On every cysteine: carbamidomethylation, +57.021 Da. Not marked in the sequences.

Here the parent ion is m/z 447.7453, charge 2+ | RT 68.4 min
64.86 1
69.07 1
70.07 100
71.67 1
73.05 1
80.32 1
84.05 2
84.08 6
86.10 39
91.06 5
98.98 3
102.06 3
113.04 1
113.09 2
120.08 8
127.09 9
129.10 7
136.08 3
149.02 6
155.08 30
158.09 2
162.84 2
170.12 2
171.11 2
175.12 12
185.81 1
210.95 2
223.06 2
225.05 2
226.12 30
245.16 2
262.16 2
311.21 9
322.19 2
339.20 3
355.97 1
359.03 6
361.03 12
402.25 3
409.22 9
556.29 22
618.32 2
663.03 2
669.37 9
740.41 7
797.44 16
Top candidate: PGALFFSR, probability 99%
Chemical formula: C43H63N11O10; Precursor mass error: +0.1 ppm; Protein: DNA repair protein XRCC1 (XRCC1, P18887); Protein positions: 187-194; Taxon: Homo sapiens; Neutral mass: 893.476 Da
Annotated peaks: {"P immonium": 70.07, "L/I immonium": 86.10, "F immonium": 120.08, "a2": 127.09, "b2": 155.08, "y1-17": 158.09, "y1": 175.12, "b3": 226.12, "y2": 262.16, "a4": 311.21, "b4": 339.20, "y3": 409.22, "y4": 556.29, "y5": 669.37, "y6": 740.41, "y7": 797.44}

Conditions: Sample species: Homo sapiens. Conditions of this sample: method: label-free. The digest was prepared with trypsin. The fragments were produced by HCD.